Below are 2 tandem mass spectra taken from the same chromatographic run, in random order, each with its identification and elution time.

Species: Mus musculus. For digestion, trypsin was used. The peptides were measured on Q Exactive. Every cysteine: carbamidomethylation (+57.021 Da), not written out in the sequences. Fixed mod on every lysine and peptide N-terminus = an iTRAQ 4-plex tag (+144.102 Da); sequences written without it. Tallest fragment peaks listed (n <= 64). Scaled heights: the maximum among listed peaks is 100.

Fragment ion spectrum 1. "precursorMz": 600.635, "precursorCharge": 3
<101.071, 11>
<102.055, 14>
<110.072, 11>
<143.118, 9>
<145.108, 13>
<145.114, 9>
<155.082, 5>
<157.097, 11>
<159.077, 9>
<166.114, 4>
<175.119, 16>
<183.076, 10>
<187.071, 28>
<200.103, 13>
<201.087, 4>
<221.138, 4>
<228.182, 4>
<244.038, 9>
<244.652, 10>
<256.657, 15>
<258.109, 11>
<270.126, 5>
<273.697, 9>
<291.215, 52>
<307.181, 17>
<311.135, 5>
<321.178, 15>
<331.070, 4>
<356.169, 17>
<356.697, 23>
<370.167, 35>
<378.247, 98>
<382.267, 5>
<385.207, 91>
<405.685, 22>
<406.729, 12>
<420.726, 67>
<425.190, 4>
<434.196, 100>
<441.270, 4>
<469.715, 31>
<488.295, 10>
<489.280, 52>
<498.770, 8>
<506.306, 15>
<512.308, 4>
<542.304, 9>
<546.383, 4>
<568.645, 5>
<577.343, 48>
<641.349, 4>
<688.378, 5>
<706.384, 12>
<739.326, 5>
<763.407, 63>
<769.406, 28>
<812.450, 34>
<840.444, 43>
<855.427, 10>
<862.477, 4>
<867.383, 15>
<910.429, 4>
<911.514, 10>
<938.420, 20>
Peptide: ARS[Phospho]AEAGAVGEAQSK
P(correct): 99%
Ion assignments:
<101.071, 11> (imm Q)
<102.055, 14> (imm E)
<110.072, 11> (unknown)
<143.118, 9> (unknown)
<145.108, 13> (cleaved tag)
<145.114, 9> (unknown)
<155.082, 5> (unknown)
<157.097, 11> (int(VG))
<159.077, 9> (int(GE-CO))
<166.114, 4> (unknown)
<175.119, 16> (unknown)
<183.076, 10> (int(AE-H2O))
<187.071, 28> (int(GE))
<200.103, 13> (int(AQ))
<201.087, 4> (int(AE))
<221.138, 4> (b3-H3PO4++)
<228.182, 4> (unknown)
<244.038, 9> (unknown)
<244.652, 10> (y3-H2O++)
<256.657, 15> (b4-H3PO4++)
<258.109, 11> (int(EAG))
<270.126, 5> (b3++)
<273.697, 9> (unknown)
<291.215, 52> (y1)
<307.181, 17> (unknown)
<311.135, 5> (unknown)
<321.178, 15> (b5-H3PO4++)
<331.070, 4> (unknown)
<356.169, 17> (unknown)
<356.697, 23> (b6-H3PO4++)
<370.167, 35> (b5++)
<378.247, 98> (y2)
<382.267, 5> (unknown)
<385.207, 91> (b7-H3PO4++)
<405.685, 22> (b6++)
<406.729, 12> (unknown)
<420.726, 67> (b8-H3PO4++)
<425.190, 4> (b7-H2O++)
<434.196, 100> (b7++)
<441.270, 4> (b3-H3PO4)
<469.715, 31> (b8++)
<488.295, 10> (y3-H2O)
<489.280, 52> (y3-NH3)
<498.770, 8> (b10-H3PO4++)
<506.306, 15> (y3)
<512.308, 4> (b4-H3PO4)
<542.304, 9> (unknown)
<546.383, 4> (unknown)
<568.645, 5> (unknown)
<577.343, 48> (y4)
<641.349, 4> (b5-H3PO4)
<688.378, 5> (y5-H2O)
<706.384, 12> (y5)
<739.326, 5> (b5)
<763.407, 63> (y6)
<769.406, 28> (b7-H3PO4)
<812.450, 34> (unknown)
<840.444, 43> (b8-H3PO4)
<855.427, 10> (unknown)
<862.477, 4> (y7)
<867.383, 15> (b7)
<910.429, 4> (a8)
<911.514, 10> (unknown)
<938.420, 20> (b8)
Retention time: 53.8 min

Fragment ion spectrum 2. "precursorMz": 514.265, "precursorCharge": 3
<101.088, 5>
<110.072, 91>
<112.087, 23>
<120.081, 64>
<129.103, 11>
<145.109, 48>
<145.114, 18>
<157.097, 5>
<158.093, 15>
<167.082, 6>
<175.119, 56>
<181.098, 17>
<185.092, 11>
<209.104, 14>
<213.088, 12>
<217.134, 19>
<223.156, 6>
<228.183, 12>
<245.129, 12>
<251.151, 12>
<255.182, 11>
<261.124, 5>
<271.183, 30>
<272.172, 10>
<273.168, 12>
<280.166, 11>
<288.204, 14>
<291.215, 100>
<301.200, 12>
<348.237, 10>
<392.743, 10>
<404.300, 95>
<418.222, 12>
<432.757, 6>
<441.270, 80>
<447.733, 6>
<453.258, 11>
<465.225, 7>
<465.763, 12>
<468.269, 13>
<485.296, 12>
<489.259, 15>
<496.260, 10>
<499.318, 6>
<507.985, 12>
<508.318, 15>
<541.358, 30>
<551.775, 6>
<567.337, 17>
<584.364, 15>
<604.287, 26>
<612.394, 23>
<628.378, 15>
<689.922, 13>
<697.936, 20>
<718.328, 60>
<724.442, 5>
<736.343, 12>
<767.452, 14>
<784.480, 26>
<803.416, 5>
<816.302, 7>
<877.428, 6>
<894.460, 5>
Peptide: FGS[Phospho]ADNIAHLK
P(correct): 99%
Ion assignments:
<101.088, 5> (unknown)
<110.072, 91> (imm H)
<112.087, 23> (unknown)
<120.081, 64> (imm F)
<129.103, 11> (unknown)
<145.109, 48> (cleaved tag)
<145.114, 18> (unknown)
<157.097, 5> (unknown)
<158.093, 15> (unknown)
<167.082, 6> (unknown)
<175.119, 56> (unknown)
<181.098, 17> (unknown)
<185.092, 11> (unknown)
<209.104, 14> (int(AH))
<213.088, 12> (unknown)
<217.134, 19> (unknown)
<223.156, 6> (int(HL-CO))
<228.183, 12> (unknown)
<245.129, 12> (unknown)
<251.151, 12> (int(HL))
<255.182, 11> (unknown)
<261.124, 5> (unknown)
<271.183, 30> (y3++)
<272.172, 10> (unknown)
<273.168, 12> (unknown)
<280.166, 11> (unknown)
<288.204, 14> (unknown)
<291.215, 100> (y1)
<301.200, 12> (unknown)
<348.237, 10> (unknown)
<392.743, 10> (unknown)
<404.300, 95> (y2)
<418.222, 12> (b3-H3PO4)
<432.757, 6> (unknown)
<441.270, 80> (unknown)
<447.733, 6> (unknown)
<453.258, 11> (unknown)
<465.225, 7> (unknown)
<465.763, 12> (unknown)
<468.269, 13> (unknown)
<485.296, 12> (unknown)
<489.259, 15> (b4-H3PO4)
<496.260, 10> (unknown)
<499.318, 6> (unknown)
<507.985, 12> (unknown)
<508.318, 15> (unknown)
<541.358, 30> (y3)
<551.775, 6> (unknown)
<567.337, 17> (unknown)
<584.364, 15> (unknown)
<604.287, 26> (b5-H3PO4)
<612.394, 23> (y4)
<628.378, 15> (unknown)
<689.922, 13> (unknown)
<697.936, 20> (unknown)
<718.328, 60> (b6-H3PO4)
<724.442, 5> (unknown)
<736.343, 12> (unknown)
<767.452, 14> (unknown)
<784.480, 26> (unknown)
<803.416, 5> (unknown)
<816.302, 7> (b6)
<877.428, 6> (unknown)
<894.460, 5> (unknown)
Retention time: 99.6 min